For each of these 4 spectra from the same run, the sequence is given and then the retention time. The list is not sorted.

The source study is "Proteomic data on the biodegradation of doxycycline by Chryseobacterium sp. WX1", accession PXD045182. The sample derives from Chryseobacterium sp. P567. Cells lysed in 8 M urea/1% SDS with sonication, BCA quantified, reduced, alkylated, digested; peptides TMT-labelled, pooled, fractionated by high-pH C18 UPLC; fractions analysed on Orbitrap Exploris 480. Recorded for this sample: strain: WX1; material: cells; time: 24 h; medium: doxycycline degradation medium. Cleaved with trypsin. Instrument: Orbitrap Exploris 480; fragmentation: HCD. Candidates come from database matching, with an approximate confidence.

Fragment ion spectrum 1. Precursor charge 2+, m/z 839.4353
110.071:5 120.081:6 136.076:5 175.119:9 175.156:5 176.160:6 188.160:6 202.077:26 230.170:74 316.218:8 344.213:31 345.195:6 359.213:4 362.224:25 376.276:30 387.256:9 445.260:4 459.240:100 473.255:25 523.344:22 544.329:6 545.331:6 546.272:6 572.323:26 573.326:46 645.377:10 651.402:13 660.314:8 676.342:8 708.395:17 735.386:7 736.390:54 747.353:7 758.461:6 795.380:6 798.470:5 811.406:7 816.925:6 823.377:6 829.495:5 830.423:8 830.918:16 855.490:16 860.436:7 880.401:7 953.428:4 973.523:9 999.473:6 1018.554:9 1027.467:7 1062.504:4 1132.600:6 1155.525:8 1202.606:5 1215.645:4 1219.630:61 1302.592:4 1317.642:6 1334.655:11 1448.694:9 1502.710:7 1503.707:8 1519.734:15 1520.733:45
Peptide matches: {"[+229.1629]-NN[+0.9840]SNYGFQFK[+229.1629]": "99%"}
Assignments:
mz,ion
376.28,y1
523.34,y2
651.40,y3
798.47,y4
855.49,y5
1018.55,y6
1132.60,y7
1219.63,y8
1334.66,y9
344.21,b1
459.24,b2
546.27,b3
660.31,b4
823.38,b5
880.40,b6
1027.47,b7
1155.53,b8
1302.59,b9
1202.61,y8-NH3
316.22,a1
795.38,a5
999.47,a7
830.42,precursor-H2O++
830.92,precursor-NH3++
120.08,imm F
136.08,imm Y
230.17,intact tag
RT (min): 32.1

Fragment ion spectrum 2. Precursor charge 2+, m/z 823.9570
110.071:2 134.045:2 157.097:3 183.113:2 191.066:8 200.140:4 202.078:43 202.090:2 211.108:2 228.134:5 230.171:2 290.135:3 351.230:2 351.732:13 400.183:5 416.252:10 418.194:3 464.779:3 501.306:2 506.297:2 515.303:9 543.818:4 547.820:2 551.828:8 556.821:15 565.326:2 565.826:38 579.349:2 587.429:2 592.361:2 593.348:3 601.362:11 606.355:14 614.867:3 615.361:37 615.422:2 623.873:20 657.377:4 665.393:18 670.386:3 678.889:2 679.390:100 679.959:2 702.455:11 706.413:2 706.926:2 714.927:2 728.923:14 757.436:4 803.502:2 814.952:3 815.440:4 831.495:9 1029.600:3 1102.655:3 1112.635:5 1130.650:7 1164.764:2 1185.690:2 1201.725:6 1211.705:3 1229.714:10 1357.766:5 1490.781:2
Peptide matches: {"[+229.1629]-K[+229.1629]DEPTTVQVGD": "99%"}
Assignments:
mz,ion
134.05,y1
191.07,y2
290.14,y3
418.19,y4
587.43,b1
702.46,b2
831.50,b3
1029.60,b5
515.30,b5++
1130.65,b6
565.83,b6++
1229.71,b7
615.36,b7++
1357.77,b8
679.39,b8++
728.92,b9++
757.44,b10++
400.18,y4-H2O
506.30,b5-H2O++
1112.64,b6-H2O
556.82,b6-H2O++
1211.71,b7-H2O
606.36,b7-H2O++
670.39,b8-H2O++
803.50,a3
1102.66,a6
1201.73,a7
814.95,precursor-H2O++
815.44,precursor-NH3++
157.10,internal VG
200.14,internal VQ-CO
228.13,internal VQ
230.17,intact tag
RT (min): 20.4

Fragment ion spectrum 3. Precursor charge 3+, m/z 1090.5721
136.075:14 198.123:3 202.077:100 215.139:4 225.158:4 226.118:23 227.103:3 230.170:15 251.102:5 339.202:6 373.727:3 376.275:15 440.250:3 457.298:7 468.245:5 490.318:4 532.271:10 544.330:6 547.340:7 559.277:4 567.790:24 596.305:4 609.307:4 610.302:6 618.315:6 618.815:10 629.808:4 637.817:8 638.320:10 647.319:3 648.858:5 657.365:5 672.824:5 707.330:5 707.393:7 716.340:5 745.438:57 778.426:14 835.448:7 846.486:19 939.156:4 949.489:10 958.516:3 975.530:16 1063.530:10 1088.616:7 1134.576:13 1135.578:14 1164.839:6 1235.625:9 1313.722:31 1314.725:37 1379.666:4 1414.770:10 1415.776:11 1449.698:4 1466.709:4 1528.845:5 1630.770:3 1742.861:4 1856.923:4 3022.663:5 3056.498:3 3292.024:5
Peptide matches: {"[+229.1629]-VQSYAGNNATGSSYLITPQIETPTGNK[+229.1629]": "99%"}
Assignments:
mz,ion
376.28,y1
490.32,y2
547.34,y3
745.44,y5
846.49,y6
975.53,y7
1088.62,y8
1313.72,y10
657.37,y10++
1414.77,y11
457.30,b2
544.33,b3
707.39,b4
778.43,b5
835.45,b6
949.49,b7
1063.53,b8
1134.58,b9
1235.63,b10
1379.67,b12
1466.71,b13
1742.86,b15
958.52,y7-NH3
648.86,y10-NH3++
1449.70,b13-NH3
198.12,internal PQ-CO
215.14,internal IT
226.12,internal PQ
251.10,internal SY
339.20,internal PQI
440.25,internal ITPQ
468.25,internal PQIE
136.08,imm Y
230.17,intact tag
1135.58,b9 iso1
1314.73,y10 iso1
1415.78,y11 iso1
RT (min): 34.9

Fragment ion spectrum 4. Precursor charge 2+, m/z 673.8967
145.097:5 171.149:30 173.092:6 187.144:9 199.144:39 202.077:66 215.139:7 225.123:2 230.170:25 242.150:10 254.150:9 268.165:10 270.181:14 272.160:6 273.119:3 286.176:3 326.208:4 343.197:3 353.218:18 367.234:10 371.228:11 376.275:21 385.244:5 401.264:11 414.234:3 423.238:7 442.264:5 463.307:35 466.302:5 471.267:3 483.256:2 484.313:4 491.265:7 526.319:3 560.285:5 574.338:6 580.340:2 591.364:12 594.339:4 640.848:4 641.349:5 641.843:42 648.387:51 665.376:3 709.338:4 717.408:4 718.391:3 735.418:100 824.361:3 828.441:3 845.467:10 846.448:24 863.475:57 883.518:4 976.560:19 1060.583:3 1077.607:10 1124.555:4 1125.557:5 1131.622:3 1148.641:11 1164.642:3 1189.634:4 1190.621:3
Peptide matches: {"VVATLQSGQSK[+229.1629]": "99%"}
Assignments:
mz,ion
376.28,y1
463.31,y2
591.36,y3
648.39,y4
735.42,y5
863.48,y6
976.56,y7
1077.61,y8
1148.64,y9
199.14,b2
270.18,b3
371.23,b4
484.31,b5
574.34,y3-NH3
717.41,y5-H2O
718.39,y5-NH3
845.47,y6-H2O
846.45,y6-NH3
423.24,y6-H2O++
1060.58,y8-NH3
1131.62,y9-NH3
353.22,b4-H2O
466.30,b5-H2O
171.15,a2
665.38,precursor-NH3++
145.10,internal AT-CO
173.09,internal AT
187.14,internal TL-CO
215.14,internal TL
242.15,internal LQ
254.15,internal VAT-H2O
268.17,internal ATL-H2O
272.16,internal VAT
273.12,internal QSG
286.18,internal ATL
343.20,internal TLQ
385.24,internal VATL
414.23,internal ATLQ
230.17,intact tag
RT (min): 15.8